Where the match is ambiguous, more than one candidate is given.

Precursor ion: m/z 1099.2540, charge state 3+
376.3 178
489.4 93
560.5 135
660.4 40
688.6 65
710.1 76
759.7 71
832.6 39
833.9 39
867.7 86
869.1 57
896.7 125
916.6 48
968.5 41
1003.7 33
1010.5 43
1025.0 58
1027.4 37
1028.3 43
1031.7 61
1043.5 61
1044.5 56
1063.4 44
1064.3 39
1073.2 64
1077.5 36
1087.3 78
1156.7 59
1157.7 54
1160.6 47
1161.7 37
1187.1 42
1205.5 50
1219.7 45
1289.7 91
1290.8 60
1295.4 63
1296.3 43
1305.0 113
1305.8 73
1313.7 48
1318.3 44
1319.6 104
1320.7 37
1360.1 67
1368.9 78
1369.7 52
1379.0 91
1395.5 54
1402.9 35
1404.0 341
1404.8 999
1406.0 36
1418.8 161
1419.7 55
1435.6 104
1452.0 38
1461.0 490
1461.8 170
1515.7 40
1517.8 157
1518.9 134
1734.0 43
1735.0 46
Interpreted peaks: 376.3 -> y_1 | 489.4 -> y_2 | 560.5 -> y_3 | 688.6 -> y_4 | 759.7 -> b_12^2 | 832.6 -> y_12^2 | 867.7 -> b_14^2 | 896.7 -> b_7 | 916.6 -> y_6 | 1031.7 -> y_7 | 1043.5 -> b_8 | 1156.7 -> b_9 | 1157.7 -> b_9 13C | 1160.6 -> y_8 | 1161.7 -> y_8 13C | 1289.7 -> y_9 | 1290.8 -> y_9 13C | 1305.0 -> b_21^2 or y_20-H2O^2 | 1313.7 -> y_20^2 | 1319.6 -> b_10 | 1320.7 -> b_10 13C | 1368.9 -> b_22^2 | 1402.9 -> y_10 | 1404.0 -> b_23^2 | 1418.8 -> b_11 | 1419.7 -> b_11 13C | 1452.0 -> b_24-H2O^2 | 1461.0 -> b_24^2 | 1517.8 -> b_12 | 1518.9 -> b_12 13C | 1734.0 -> b_14 | 1735.0 -> b_14 13C
Sequence: (tmt)-GAQSPLIFLYVVDTC(cam)LEEDDLQALK(tmt)
Assignment confidence: very high, 99%
Could also be: nothing close
PTMs: a TMT 6/10/11-plex tag on the N-terminus, carbamidomethylation on C15 and a TMT 6/10/11-plex tag on K25
Calculated monoisotopic mass: 3294.7463 Da
Precursor mass error: -1.9 ppm
Bonds covered: 18 of 24
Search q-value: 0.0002
Source protein: Protein transport protein Sec23B (SEC23B, Q15437)
Taxon: Homo sapiens
Measured neutral mass: 3294.740 Da
Order not shown by the fragments: G1-P5, D20-L21

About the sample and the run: Taxon: Homo sapiens. Proteins were proteolysed with trypsin. The fragmentation method was CID, and the measurements were made on Orbitrap Fusion Lumos. Fragments were measured at unit resolution, so match them within 0.5 m/z.